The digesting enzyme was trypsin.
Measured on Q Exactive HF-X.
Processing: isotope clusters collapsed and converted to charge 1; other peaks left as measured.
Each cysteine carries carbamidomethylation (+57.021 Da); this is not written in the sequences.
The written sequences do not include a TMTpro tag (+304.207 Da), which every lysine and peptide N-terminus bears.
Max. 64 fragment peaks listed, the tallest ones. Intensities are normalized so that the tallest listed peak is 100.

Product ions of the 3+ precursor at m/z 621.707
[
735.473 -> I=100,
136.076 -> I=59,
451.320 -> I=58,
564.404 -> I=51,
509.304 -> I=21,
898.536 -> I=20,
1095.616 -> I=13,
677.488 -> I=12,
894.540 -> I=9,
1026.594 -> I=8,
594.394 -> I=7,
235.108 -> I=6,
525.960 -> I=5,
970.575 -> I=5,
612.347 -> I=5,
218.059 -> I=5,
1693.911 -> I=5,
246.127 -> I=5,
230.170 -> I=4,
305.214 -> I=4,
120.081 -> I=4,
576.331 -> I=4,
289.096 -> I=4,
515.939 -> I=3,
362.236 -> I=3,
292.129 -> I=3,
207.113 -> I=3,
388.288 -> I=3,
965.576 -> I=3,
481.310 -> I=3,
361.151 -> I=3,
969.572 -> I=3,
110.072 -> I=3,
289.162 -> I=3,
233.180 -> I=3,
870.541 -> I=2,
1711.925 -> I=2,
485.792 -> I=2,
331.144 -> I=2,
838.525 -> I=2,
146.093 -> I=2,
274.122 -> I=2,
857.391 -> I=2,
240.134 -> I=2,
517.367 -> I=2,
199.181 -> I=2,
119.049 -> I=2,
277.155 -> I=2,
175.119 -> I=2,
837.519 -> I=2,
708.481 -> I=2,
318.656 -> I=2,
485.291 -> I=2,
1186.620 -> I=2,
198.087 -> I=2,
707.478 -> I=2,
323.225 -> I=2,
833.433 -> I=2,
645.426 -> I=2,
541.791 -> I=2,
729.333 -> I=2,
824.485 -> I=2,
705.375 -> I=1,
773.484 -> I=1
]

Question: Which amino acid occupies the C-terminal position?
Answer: Lysine (K)

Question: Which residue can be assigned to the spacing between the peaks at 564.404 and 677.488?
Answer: Observed 113.084, residue mass 113.084, matched to leucine or isoleucine (L/I).

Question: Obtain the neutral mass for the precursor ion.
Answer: It is 1862.099 Da, since (m/z − 1.00728) × 3 gives that value.

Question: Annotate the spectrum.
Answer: 120.081: Imm-F, 136.076: Imm-Y, 207.113: internal YA-CO, 218.059: internal GC, 235.108: internal YA, 246.127: internal CL-CO, 274.122: internal CL, 277.155: internal IY, 289.096: internal AGC, 292.129: internal YAG, 305.214: cleaved tag, 331.144: internal GCL, 362.236: b1, 451.320: y1, 481.310: a2, 509.304: b2, 564.404: y2, 594.394: a3, 677.488: y3, 707.478: a4, 735.473: b4, 837.519: y4, 870.541: a5, 894.540: y5, 898.536: b5, 965.576: y6, 969.572: b6, 1026.594: b7, 1186.620: b8

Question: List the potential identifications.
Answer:
1. GFIIYAGCLLK (0.99)

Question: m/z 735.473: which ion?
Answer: The peak at m/z 735.473 is b4: the first 4 residues (GFII), charge 1+.